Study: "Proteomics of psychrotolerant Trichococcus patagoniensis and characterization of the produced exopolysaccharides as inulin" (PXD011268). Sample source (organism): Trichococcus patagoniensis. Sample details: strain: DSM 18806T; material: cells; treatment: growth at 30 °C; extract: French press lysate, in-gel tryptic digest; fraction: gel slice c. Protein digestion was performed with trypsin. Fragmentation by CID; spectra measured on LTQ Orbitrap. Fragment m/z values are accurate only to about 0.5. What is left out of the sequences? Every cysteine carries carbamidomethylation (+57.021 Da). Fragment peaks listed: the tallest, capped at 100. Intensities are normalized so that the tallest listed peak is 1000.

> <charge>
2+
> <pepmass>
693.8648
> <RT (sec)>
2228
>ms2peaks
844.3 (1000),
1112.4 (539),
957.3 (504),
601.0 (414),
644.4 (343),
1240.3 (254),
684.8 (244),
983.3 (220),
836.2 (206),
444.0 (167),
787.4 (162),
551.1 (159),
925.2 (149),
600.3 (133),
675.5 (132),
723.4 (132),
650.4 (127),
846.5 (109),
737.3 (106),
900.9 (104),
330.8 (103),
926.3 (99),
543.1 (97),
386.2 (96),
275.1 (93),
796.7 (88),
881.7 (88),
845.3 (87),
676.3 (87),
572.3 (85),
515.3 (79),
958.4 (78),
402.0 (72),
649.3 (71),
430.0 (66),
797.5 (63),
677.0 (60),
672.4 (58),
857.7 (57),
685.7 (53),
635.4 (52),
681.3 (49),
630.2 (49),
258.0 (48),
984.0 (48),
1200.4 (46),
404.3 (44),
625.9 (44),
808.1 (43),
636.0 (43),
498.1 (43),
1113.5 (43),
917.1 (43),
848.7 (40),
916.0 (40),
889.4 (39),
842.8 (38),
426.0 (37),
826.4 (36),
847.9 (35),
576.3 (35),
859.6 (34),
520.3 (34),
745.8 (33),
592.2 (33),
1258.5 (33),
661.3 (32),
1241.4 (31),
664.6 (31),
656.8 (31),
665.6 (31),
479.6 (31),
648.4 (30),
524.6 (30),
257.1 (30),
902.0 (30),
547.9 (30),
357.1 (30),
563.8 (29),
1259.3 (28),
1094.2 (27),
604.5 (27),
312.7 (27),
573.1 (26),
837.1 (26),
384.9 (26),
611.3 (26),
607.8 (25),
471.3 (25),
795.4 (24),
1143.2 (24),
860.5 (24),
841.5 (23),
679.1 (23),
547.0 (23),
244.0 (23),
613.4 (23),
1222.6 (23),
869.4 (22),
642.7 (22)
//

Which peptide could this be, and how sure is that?
1. VSGWLGHVFEQK [99%]

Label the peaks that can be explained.
244.0 b3; 257.1 y2-18; 258.0 y2-17; 275.1 y2; 402.0 a4; 404.3 y3; 430.0 b4; 515.3 a5; 543.1 b5; 551.1 y4; 572.3 y9^2 or a6; 600.3 b6; 601.0 y10^2; 644.4 y11^2; 650.4 y5; 684.8 precursor-18^2; 737.3 b7; 787.4 y6; 836.2 b8; 837.1 b8 M+1; 844.3 y7; 845.3 y7 M+1; 957.3 y8; 958.4 y8 M+1; 983.3 b9; 1112.4 b10; 1113.5 b10 M+1; 1222.6 b11-18; 1240.3 b11; 1241.4 b11 M+1

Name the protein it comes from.
Citrate synthase (C8U37_101224, A0A2T5IRC6), residues 337 to 348.

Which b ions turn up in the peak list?
b3, b4, b5, b6, b7, b8, b9, b10 and b11.

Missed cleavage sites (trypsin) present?
Count: 0.

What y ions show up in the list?
y2, y3, y4, y5, y6, y7, y8, y10 and y11.